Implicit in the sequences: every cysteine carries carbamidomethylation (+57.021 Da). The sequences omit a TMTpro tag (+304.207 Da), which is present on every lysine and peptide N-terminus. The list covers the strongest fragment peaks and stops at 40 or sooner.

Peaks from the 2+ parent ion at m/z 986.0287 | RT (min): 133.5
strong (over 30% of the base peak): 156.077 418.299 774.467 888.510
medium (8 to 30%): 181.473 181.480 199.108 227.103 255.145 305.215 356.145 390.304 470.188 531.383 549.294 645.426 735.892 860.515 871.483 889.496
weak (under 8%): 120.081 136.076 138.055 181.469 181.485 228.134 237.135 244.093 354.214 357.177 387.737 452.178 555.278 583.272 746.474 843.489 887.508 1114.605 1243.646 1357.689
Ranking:
1. ILNENPEENLFVVH (secure)
PTMs: only the fixed ones
Chemical formula: C83[13C]7H140N20[15N]2O27
Calculated monoisotopic mass: 1970.0434 Da
Mass error: -0.3 ppm
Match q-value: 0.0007
From protein: Ermin (Ermn, Q5EBJ4)
Species: Mus musculus
Residues the ladder does not order: P6-E7, L10-F11
Interpreted peaks: [(156.077, "y1"), (255.145, "y2"), (354.214, "y3"), (418.299, "b1"), (531.383, "b2"), (645.426, "b3"), (774.467, "b4"), (888.510, "b5"), (1114.605, "b7"), (1243.646, "b8"), (1357.689, "b9"), (237.135, "y2-H2O"), (871.483, "b5-NH3"), (390.304, "a1"), (746.474, "a4"), (860.515, "a5"), (199.108, "int PE-CO"), (227.103, "int PE"), (228.134, "int LN"), (244.093, "int NE"), (356.145, "int PEE"), (357.177, "int LNE"), (470.188, "int ENPE"), (583.272, "int PEENL"), (120.081, "imm. F"), (305.215, "intact tag")]

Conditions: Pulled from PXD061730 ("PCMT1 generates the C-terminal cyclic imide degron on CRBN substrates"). The study's record names Homo sapiens and Mus musculus. Experimental condition: run type: fraction series; material: hippocampus; tmt channels: wild type and Crbn knockout mice (4 each); fraction: 4. The proteins underwent trypsin digestion. The measurements used Orbitrap Eclipse as the mass spectrometer and HCD for fragmentation.